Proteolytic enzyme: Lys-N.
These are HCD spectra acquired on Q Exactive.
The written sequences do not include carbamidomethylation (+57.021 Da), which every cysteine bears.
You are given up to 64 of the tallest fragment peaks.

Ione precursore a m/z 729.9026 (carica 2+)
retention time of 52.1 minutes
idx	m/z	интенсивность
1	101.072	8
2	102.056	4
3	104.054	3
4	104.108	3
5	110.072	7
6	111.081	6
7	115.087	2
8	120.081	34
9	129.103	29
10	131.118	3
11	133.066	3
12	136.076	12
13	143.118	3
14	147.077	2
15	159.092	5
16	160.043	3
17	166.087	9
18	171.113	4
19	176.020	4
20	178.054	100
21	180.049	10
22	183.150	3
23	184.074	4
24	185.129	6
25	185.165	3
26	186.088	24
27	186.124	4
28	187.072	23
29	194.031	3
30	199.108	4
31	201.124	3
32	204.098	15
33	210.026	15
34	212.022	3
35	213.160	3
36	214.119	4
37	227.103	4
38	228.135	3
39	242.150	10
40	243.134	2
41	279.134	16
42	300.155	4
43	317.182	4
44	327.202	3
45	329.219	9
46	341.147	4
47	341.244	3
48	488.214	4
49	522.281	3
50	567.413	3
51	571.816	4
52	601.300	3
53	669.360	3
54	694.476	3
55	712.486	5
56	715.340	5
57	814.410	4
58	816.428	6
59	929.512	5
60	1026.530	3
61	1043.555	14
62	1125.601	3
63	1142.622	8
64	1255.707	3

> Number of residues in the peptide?
13 residues long.

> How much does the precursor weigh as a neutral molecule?
A neutral mass of 1457.791 Da follows from (m/z − 1.00728) × 2.

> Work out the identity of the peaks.
y2 (204.10), y3 (317.18), b3 (329.22), b6 (669.36), b7 (816.43), b8 (929.51), b9 (1043.56), b9^2 (522.28), b10 (1142.62), b10^2 (571.82), b11 (1255.71), y2-H2O (186.09), y2-NH3 (187.07), y3-NH3 (300.16), b9-NH3 (1026.53), b10-NH3 (1125.60), internal LNV (327.20), internal PEN (341.15), internal PENF (488.21), internal PENFL (601.30), internal PENFLN (715.34), immonium Q (101.07), immonium E (102.06), immonium F (120.08)

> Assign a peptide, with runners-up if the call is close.
KVTPENFLNVLQG
Estimated probability: 99%

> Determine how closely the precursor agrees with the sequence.
Error +1.9 ppm vs. calculated m/z 729.9012.

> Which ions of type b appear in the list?
b3, b6, b7, b8, b9, b10 and b11.

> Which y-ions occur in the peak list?
y2 and y3.

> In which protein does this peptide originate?
Hemoglobinase (BOX15_Mlig022794g3, A0A267DPL3), residues 125 to 137; the same sequence is also encoded elsewhere (other genes: 3).